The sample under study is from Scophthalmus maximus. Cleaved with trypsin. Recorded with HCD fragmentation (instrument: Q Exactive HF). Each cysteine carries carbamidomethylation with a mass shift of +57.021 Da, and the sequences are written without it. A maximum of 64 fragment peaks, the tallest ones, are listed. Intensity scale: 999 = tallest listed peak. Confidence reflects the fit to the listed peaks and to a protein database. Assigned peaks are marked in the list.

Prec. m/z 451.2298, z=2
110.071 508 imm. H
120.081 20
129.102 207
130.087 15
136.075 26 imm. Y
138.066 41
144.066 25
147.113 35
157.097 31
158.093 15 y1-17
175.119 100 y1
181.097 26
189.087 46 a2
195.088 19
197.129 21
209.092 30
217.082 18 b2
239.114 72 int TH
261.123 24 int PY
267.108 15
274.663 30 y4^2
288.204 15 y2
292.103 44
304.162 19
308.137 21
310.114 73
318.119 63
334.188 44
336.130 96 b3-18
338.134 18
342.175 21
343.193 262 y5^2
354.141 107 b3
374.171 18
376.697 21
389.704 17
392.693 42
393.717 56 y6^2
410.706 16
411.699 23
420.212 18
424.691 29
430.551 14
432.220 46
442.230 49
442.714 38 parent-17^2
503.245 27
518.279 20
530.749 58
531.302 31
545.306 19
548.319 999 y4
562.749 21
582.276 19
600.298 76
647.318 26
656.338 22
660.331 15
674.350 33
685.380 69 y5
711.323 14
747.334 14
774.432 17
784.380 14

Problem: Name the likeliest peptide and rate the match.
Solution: DTHPYIR
Match confidence: 0.95
Close rivals: n/a